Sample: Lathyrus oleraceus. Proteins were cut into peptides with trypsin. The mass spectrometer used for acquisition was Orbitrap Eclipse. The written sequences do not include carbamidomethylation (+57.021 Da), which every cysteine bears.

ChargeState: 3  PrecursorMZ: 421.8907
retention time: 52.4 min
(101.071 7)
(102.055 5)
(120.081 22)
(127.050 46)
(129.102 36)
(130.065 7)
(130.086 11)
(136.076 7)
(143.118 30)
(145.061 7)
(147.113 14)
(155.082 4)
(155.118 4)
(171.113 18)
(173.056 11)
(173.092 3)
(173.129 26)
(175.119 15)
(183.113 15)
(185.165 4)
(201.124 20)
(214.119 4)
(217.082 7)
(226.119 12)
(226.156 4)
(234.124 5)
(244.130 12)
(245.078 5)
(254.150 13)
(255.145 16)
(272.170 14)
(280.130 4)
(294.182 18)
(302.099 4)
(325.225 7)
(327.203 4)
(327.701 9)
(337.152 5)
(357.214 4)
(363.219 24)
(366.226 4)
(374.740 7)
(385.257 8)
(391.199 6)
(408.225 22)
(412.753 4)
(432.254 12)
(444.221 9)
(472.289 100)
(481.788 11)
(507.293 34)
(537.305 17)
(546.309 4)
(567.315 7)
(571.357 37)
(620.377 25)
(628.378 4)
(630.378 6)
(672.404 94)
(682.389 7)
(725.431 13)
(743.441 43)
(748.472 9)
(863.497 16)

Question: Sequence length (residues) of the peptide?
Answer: 11 residues.

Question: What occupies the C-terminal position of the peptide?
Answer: Lysine, written K.

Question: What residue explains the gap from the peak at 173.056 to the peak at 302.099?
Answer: The spacing comes out at 129.043. That corresponds to glutamate (E), residue mass 129.043.

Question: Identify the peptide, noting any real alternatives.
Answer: GDEVDKIVNFK (99%)

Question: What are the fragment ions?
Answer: 129.10 y1-H2O, 507.29 y4, 620.38 y5, 408.23 y3, 120.08 F immonium, 294.18 y2, 537.31 y9-H2O^2, 863.50 y7, 147.11 y1, 254.15 y4^2, 432.25 y7^2, 173.06 b2, 481.79 y8^2, 130.09 y1-NH3, 748.47 y6, 145.06 a2, 374.74 y6^2, 391.20 y3-NH3, 102.06 E immonium, 327.20 int(IVN), 546.31 y9^2, 366.23 y6-NH3^2, 302.10 b3, 357.21 int(DKI)

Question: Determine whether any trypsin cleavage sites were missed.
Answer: Yes, 1: after K6.

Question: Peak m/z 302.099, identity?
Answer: The ion at m/z 302.099 is b3, corresponding to the first 3 residues (GDE), charge 1+.

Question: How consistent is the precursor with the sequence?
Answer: The m/z calculates to 421.8908, so the error is -0.3 ppm.

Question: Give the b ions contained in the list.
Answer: b2 and b3.